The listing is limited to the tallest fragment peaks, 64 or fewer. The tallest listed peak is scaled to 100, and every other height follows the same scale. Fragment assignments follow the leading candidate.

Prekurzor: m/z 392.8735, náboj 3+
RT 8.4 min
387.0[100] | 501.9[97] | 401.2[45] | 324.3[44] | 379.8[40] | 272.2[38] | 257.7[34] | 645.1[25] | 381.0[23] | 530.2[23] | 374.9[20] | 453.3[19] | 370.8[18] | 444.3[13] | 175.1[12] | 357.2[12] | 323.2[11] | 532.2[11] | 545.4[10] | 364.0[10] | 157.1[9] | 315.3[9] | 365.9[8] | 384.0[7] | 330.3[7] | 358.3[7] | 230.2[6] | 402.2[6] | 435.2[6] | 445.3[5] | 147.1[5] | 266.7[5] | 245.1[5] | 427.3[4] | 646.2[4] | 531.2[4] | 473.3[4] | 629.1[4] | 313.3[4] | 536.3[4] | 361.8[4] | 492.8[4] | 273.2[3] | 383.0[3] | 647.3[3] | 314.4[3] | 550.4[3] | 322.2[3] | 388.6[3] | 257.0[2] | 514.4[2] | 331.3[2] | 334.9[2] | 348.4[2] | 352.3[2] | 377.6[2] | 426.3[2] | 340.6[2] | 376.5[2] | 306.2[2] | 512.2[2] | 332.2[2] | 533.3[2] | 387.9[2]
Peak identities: 272.2 [y2 +PR], 401.2 [y3 +E], 530.2 [y4 +E], 645.1 [y5 +D], 323.2 [y5++], 545.4 [y7++ +SK(tmt)], 364.0 [y7+++], 532.2 [b3 +SSK(tmt)], 324.3 [b4++ +D], 453.3 [b6++ +EE], 315.3 [b4-H2O++], 379.8 [b5-H2O++], 444.3 [b6-H2O++], 147.1 [a2], 157.1 [y1-H2O or b2-H2O], 175.1 [y1 or b2], 501.9 [y6++ or b7++], 387.0 [prec-H2O+++], 402.2 [y3 isotope], 531.2 [y4 isotope], 533.3 [b3 isotope], 646.2 [y5 isotope]
Rank 1: SSK(tmt)DEEPR (very high)
Mods: a TMT 6/10/11-plex tag on K3
Elemental formula: C45[13C]4H82N13[15N]O19
Calculated mass: 1175.5985 Da
Error: +0.1 ppm
Protein match: Formin-binding protein 1-like (Fnbp1l, Q8K012)
Organism: Mus musculus

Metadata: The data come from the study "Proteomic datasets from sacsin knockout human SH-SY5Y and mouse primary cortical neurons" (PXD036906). Derived from Mus musculus. The protein sample was treated with trypsin for digestion. Method used for fragmentation: CID. Fragment tolerance: 0.5 m/z.